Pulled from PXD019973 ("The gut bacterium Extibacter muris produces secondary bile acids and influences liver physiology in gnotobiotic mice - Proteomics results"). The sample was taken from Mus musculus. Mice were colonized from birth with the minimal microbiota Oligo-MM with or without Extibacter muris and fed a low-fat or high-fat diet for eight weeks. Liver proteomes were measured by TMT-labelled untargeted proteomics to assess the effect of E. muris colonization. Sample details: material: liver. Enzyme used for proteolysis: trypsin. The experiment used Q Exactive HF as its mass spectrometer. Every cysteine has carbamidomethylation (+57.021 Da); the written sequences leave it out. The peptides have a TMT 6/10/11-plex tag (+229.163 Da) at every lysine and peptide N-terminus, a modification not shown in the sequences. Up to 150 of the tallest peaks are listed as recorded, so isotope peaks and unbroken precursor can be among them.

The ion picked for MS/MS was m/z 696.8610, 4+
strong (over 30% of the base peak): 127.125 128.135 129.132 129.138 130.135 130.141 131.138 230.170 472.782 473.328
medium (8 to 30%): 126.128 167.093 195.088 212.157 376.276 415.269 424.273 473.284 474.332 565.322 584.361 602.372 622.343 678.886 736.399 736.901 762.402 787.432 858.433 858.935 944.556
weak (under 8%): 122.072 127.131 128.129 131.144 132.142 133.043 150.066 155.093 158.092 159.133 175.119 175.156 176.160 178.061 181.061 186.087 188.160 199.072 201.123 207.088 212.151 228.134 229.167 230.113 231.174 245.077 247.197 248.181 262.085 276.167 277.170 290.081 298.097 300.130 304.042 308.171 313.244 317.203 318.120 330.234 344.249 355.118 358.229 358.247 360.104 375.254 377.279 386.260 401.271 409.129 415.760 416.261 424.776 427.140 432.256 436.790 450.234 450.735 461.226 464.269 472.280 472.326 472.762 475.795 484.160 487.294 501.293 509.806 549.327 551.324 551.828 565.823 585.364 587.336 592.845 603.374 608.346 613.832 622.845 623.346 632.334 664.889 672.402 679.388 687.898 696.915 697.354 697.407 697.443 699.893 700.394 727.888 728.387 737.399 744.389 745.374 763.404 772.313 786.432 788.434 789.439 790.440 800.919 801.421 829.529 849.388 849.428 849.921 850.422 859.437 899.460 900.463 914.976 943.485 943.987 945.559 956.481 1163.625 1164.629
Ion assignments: 376.28 is y(1), 473.33 is y(2), 602.37 is y(3), 762.40 is y(4), 899.46 is y(5), 450.23 is y(5)++, 956.48 is y(6), 358.23 is b(1), 358.25 is b(2)++, 829.53 is b(3), 415.27 is b(3)++, 944.56 is b(4), 472.78 is b(4)++, 501.29 is b(5)++, 565.32 is b(6)++, 622.34 is b(7)++, 678.89 is b(8)++, 736.40 is b(9)++, 800.92 is b(10)++, 858.43 is b(11)++, 914.98 is b(12)++, 943.49 is b(13)++, 584.36 is y(3)-H2O, 744.39 is y(4)-H2O, 745.37 is y(4)-NH3, 464.27 is b(4)-NH3++, 613.83 is b(7)-NH3++, 727.89 is b(9)-NH3++, 849.43 is b(11)-H2O++, 849.92 is b(11)-NH3++, 330.23 is a(1), 158.09 is int GQ-CO, 167.09 is int GH-CO, 186.09 is int GQ, 195.09 is int GH, 228.13 is int NL, 245.08 is int DE, 262.09 is int CE-CO, 290.08 is int CE, 298.10 is int HC, 300.13 is int GQN, 308.17 is int LGH, 355.12 is int GHC, 360.10 is int DED, 409.13 is int HCE-H2O, 427.14 is int HCE, 484.16 is int GHCE, 587.34 is int KNN[+0.9840], 133.04 is C(cam) immonium, 230.17 is whole tag, 126.13 is tag reporter, 127.13 is tag reporter, 127.13 is tag reporter, 128.13 is tag reporter, 128.14 is tag reporter, 129.13 is tag reporter, 129.14 is tag reporter, 130.14 is tag reporter, 130.14 is tag reporter, 131.14 is tag reporter, 131.14 is tag reporter, 132.14 is tag reporter 13C, 231.17 is whole tag 13C, 377.28 is y(1) 13C, 450.74 is y(5)++ 13C, 473.28 is b(4)++ 13C, 474.33 is y(2) 13C, 565.82 is b(6)++ 13C, 585.36 is y(3)-H2O 13C, 603.37 is y(3) 13C, 622.85 is b(7)++ 13C, 623.35 is b(7)++ 13C2, 679.39 is b(8)++ 13C, 728.39 is b(9)-NH3++ 13C, 736.90 is b(9)++ 13C, 737.40 is b(9)++ 13C2, 763.40 is y(4) 13C, 801.42 is b(10)++ 13C, 850.42 is b(11)-NH3++ 13C, 858.94 is b(11)++ 13C, 859.44 is b(11)++ 13C2, 900.46 is y(5) 13C, 943.99 is b(13)++ 13C, 945.56 is b(4) 13C
Putative IDs:
1) QKNN[+0.9840]GQNLDEDLGHCEPK | 98%
Elemental formula: C108[13C]12H193N30[15N]3O40S
Calculated mass: 2783.4117 Da
Matched intensity: 82%
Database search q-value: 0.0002
From protein: GrpE protein homolog 1, mitochondrial (Grpel1, Q99LP6)
Protein positions: 33-50
Species: Mus musculus
Measured neutral mass: 2783.415 Da
Residues the ladder does not order: none